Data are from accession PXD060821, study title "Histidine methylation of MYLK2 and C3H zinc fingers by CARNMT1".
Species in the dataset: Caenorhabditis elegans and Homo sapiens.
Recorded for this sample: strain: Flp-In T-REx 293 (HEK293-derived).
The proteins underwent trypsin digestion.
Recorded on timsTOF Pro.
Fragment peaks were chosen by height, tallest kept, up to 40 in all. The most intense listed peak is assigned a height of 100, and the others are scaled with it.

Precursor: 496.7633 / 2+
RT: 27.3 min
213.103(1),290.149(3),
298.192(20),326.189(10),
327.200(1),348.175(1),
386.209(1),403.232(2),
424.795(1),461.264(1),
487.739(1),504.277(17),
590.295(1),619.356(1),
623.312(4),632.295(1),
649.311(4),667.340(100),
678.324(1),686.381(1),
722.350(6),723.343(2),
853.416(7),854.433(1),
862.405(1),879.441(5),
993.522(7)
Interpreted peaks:
m/z 290.149: y2
m/z 298.192: a2
m/z 326.189: b2
m/z 386.209: y3-NH3
m/z 403.232: y3
m/z 504.277: y4
m/z 590.295: b4
m/z 667.340: y5
m/z 853.416: y6
Hits:
#1 (+26)-LWYTLDR 0.75
Measured neutral mass: 991.512 Da